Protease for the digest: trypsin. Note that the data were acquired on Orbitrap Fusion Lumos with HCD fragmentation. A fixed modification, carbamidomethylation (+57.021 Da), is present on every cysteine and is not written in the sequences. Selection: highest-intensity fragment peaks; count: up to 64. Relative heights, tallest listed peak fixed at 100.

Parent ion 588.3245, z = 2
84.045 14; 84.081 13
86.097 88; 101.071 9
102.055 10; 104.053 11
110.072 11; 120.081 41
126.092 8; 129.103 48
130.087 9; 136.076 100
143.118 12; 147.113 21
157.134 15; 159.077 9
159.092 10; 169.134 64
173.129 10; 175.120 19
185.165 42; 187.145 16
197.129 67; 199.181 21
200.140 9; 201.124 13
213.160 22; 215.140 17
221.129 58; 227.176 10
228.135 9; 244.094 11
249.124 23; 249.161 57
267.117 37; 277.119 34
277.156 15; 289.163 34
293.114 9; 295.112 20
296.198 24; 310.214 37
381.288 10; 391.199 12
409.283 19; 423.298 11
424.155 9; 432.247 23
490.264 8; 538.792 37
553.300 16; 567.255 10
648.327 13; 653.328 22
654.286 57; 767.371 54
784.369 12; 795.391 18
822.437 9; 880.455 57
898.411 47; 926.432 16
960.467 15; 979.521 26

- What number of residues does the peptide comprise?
  It contains 10 residues.

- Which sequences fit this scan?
  VPVLISYDNR
Reliability: very high

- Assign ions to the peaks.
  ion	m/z
imm(L/I)	86.097
imm(Y)	136.076
a2	169.134
internal IS-CO	173.129
y1	175.120
internal VL-CO	185.165
b2	197.129
internal LI-CO	199.181
internal IS	201.124
internal VL	213.160
internal LI	227.176
y2	289.163
b3	296.198
internal PVL	310.214
a4	381.288
b4	409.283
internal PVLI	423.298
y8²⁺	490.264
y9²⁺	538.792
y4	567.255
y5	654.286
y6	767.371
y7	880.455
y8	979.521

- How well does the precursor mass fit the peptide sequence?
  Using the theoretical m/z of 588.3246, one obtains an error of -0.1 ppm.

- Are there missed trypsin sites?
  The peptide contains none.

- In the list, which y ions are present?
  y1, y2, y4, y5, y6, y7, y8 and y9.

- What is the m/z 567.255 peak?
  The ion at m/z 567.255 is y4, corresponding to the last 4 residues (YDNR), charge 1+.